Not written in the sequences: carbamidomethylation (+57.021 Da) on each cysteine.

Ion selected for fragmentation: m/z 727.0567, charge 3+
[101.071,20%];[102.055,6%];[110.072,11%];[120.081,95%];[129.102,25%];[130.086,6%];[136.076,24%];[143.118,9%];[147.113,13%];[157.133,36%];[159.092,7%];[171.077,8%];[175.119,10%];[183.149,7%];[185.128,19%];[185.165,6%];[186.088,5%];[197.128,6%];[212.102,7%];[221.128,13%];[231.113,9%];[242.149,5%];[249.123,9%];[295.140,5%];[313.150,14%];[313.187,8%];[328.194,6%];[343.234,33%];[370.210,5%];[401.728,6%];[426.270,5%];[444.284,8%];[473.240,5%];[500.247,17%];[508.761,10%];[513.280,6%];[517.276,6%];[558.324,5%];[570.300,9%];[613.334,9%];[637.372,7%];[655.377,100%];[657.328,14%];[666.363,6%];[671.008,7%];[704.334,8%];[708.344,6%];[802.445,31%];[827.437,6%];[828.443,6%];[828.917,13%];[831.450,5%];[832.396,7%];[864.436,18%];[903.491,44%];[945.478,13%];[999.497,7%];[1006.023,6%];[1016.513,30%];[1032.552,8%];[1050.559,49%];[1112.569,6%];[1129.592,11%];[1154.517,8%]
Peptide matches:
- ALQGFKEGNALFTFPNTPVK | very high, 99%
Mods: none | Monoisotopic mass: 2178.1473 Da | Precursor error: +0.4 ppm | Bond coverage: 14 of 19 | From protein: Sulfide:quinone oxidoreductase, mitochondrial (Sqor, Q9R112) | Organism: Mus musculus | Measured neutral mass: 2178.148 Da
Identified fragments:
y1: 147.113
y3: 343.234
y4: 444.284
y5: 558.324
y6: 655.377
y6^2: 328.194
y7: 802.445
y7^2: 401.728
y8: 903.491
y9: 1050.559
b2: 185.128
b3: 313.187
b4: 370.210
b5: 517.276
b9: 945.478
b9^2: 473.240
b10: 1016.513
b10^2: 508.761
b11: 1129.592
y1-18: 129.102
y1-17: 130.086
y4-18: 426.270
y6-18: 637.372
y9-18: 1032.552
b5-17: 500.247
b10-17: 999.497
b11-17: 1112.569
a2: 157.133
int(QG): 186.088
int(PV): 197.128
int(PN): 212.102
int(FT-28): 221.128
int(FT-18): 231.113
int(LQ): 242.149
int(FT): 249.123
int(PNT-18): 295.140
int(PNT): 313.150
imm. Q: 101.071
imm. E: 102.055
imm. F: 120.081

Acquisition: Sample source (organism): Mus musculus. Sample conditions: genotype: wild type; material: bladder; extract: integral membrane fraction (carbonate-extracted); time: adult. Enzyme: trypsin.